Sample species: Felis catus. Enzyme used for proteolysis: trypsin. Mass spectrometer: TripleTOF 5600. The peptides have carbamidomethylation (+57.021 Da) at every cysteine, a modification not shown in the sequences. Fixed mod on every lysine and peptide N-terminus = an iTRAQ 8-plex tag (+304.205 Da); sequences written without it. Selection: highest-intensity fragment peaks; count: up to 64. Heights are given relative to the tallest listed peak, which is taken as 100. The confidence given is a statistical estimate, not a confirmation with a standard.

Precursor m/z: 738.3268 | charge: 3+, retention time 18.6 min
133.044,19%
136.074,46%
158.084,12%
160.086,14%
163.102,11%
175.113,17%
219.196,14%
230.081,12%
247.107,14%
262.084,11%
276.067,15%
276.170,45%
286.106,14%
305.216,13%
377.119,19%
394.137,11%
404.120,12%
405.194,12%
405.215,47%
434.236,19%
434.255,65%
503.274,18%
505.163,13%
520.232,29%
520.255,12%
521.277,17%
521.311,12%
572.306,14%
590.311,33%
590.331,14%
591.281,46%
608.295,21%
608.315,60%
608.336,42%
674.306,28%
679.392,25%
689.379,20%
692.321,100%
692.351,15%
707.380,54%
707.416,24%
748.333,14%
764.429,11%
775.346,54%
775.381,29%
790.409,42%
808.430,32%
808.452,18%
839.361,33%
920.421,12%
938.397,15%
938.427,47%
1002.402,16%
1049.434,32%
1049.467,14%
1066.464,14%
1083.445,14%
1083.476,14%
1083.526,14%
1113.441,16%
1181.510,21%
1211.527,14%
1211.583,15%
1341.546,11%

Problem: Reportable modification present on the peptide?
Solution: Yes; oxidation on M10.

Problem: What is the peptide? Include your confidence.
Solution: ESSVTCDQYM(+15.99)TADETR
Confidence: 0.99
Other candidates: none close

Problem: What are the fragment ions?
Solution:
ion	m/z
y6	692.321
b1	434.255
b3	608.315
b4	707.380
y3	405.215
y5	591.281
immonium Y	136.074
y2	276.170
b5-H2O	790.409
b3-H2O	590.311
y7	839.361
b5	808.430
y4	520.232
y6-H2O	674.306
a4	679.392
b4-H2O	689.379
immonium C(cam)	133.044
b2-H2O	503.274
b2	521.277
y9-NH3	1113.441
y8	1002.402
b7	1083.476
b8	1211.527
internal-CDQ	404.120
internal-TC	262.084

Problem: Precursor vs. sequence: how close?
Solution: Compared with the calculated m/z (738.3262), the error amounts to +0.9 ppm.

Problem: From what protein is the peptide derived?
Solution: CD44 antigen (CD44, A0ABI7YNP0), residues 718 to 733.